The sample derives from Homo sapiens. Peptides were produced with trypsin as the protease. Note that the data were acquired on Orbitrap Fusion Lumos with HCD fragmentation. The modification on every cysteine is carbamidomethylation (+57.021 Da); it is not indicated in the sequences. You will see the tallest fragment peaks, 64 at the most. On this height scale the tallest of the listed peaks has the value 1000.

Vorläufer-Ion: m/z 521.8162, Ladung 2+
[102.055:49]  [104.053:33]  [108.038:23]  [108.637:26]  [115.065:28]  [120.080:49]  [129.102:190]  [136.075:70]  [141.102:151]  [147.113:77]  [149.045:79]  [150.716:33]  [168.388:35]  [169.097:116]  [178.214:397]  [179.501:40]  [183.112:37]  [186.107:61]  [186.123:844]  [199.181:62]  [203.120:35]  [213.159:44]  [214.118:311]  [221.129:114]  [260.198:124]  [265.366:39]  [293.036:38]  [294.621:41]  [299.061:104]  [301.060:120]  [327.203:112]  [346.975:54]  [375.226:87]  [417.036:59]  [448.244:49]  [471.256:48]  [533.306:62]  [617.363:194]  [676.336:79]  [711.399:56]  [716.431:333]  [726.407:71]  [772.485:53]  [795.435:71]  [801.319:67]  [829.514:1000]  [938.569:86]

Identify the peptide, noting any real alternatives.
NVLVK[GG]DLK [almost certain]

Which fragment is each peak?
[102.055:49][unassigned]  [104.053:33][unassigned]  [108.038:23][unassigned]  [108.637:26][unassigned]  [115.065:28][unassigned]  [120.080:49][unassigned]  [129.102:190][y1-H2O]  [136.075:70][unassigned]  [141.102:151][unassigned]  [147.113:77][y1]  [149.045:79][unassigned]  [150.716:33][unassigned]  [168.388:35][unassigned]  [169.097:116][unassigned]  [178.214:397][unassigned]  [179.501:40][unassigned]  [183.112:37][unassigned]  [186.107:61][unassigned]  [186.123:844][a2]  [199.181:62][unassigned]  [203.120:35][unassigned]  [213.159:44][int(VL)]  [214.118:311][b2]  [221.129:114][unassigned]  [260.198:124][y2]  [265.366:39][unassigned]  [293.036:38][unassigned]  [294.621:41][unassigned]  [299.061:104][unassigned]  [301.060:120][unassigned]  [327.203:112][b3]  [346.975:54][unassigned]  [375.226:87][y3]  [417.036:59][unassigned]  [448.244:49][unassigned]  [471.256:48][int(K[GG]DL)]  [533.306:62][unassigned]  [617.363:194][y4]  [676.336:79][unassigned]  [711.399:56][unassigned]  [716.431:333][y5]  [726.407:71][unassigned]  [772.485:53][unassigned]  [795.435:71][unassigned]  [801.319:67][unassigned]  [829.514:1000][y6]  [938.569:86][unassigned]

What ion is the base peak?
Peak at m/z 829.514, assigned y6: the last 6 residues (LVKDLK), charge 1+.